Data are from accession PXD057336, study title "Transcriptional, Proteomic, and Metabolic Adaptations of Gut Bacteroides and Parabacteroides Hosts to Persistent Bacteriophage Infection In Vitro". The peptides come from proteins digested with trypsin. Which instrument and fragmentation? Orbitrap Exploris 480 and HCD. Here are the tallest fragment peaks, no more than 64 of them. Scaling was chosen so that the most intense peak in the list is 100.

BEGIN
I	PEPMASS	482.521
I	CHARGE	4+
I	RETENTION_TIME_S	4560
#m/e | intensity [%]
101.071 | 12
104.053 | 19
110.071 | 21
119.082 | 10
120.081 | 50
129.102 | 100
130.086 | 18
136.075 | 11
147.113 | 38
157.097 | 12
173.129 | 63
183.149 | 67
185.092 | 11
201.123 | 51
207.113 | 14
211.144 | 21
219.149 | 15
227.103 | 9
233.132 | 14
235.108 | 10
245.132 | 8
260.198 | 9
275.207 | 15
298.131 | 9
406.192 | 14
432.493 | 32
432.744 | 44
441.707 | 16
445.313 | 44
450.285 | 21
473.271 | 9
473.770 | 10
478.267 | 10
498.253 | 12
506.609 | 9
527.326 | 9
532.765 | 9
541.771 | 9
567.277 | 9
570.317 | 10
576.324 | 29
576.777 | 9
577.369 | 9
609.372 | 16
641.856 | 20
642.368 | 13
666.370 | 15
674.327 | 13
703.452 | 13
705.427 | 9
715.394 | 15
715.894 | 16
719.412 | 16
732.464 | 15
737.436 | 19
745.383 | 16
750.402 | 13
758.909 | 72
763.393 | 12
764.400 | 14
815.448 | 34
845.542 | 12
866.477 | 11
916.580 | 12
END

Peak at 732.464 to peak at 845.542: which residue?
Observed 113.078, residue mass 113.084, matched to leucine or isoleucine (L/I).

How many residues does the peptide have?
Peptide length = 18 residues.

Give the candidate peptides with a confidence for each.
1. ISPLSFNDHALSSIGIKK 0.99

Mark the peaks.
110.07 (imm. H), 120.08 (imm. F), 129.10 (y_1-H2O), 130.09 (y_1-NH3), 147.11 (y_1), 157.10 (internal-SP-CO), 173.13 (a_2), 183.15 (internal-PL-CO), 185.09 (internal-SP), 201.12 (b_2), 207.11 (internal-SF-CO), 211.14 (internal-PL), 235.11 (internal-SF), 275.21 (y_2), 432.49 (y_16++++), 432.74 (y_16++++ iso1), 445.31 (y_4), 450.29 (y_9-NH3++), 478.27 (parent-NH3++++), 527.33 (y_10++), 532.77 (b_10-H2O++), 541.77 (b_10++), 576.32 (y_16+++), 641.86 (y_12++), 715.39 (y_13++), 715.89 (y_13++ iso1), 732.46 (y_7), 750.40 (y_14-NH3++), 758.91 (y_14++), 815.45 (y_15++), 845.54 (y_8), 916.58 (y_9)